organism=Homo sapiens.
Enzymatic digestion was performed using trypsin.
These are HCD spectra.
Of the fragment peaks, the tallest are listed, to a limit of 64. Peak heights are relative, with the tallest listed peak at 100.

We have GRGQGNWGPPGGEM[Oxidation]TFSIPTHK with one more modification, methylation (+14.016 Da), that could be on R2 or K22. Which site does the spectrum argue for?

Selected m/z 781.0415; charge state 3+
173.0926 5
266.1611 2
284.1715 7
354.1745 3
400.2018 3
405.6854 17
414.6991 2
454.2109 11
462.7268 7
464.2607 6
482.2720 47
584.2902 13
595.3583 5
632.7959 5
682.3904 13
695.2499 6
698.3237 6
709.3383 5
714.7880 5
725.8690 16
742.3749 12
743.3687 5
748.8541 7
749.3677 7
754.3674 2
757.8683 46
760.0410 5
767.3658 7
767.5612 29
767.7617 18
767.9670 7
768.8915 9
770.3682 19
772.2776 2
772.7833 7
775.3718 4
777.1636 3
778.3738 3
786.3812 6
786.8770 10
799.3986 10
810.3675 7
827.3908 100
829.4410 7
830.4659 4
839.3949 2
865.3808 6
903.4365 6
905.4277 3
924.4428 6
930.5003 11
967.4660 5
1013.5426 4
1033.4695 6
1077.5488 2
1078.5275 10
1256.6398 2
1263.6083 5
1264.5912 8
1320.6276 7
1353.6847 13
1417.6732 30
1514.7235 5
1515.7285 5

ion(s): y4 at 482.2720, y14^2 at 757.8683 and b8 at 827.3908 | fits: R2 | does not fit: K22. Assigned site R2: GR[Methyl]GQGNWGPPGGEM[Oxidation]TFSIPTHK.

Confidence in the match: secure
Ions assigned: 284.17 y2; 482.27 y4; 595.36 y5; 682.39 y6; 930.50 y8; 1077.55 y9; 1263.61 y11; 1320.63 y12; 1417.67 y13; 709.34 y13^2; 1514.72 y14; 757.87 y14^2; 786.38 y15^2; 584.29 b6; 770.37 b7; 827.39 b8; 924.44 b9; 462.73 b9^2; 1078.53 b11; 1264.59 b13; 632.80 b13^2; 266.16 y2-18; 464.26 y4-18; 1013.54 y9-64; 1353.68 y13-64; 725.87 y14-64^2; 748.85 y14-18^2; 749.37 y14-17^2; 810.37 b8-17; 405.69 b8-17^2; 454.21 b9-17^2; 865.38 b17-17^2; 742.37 a7; 799.40 a8; 775.37 precursor-17^3; 786.88 y15^2+i; 1515.73 y14+i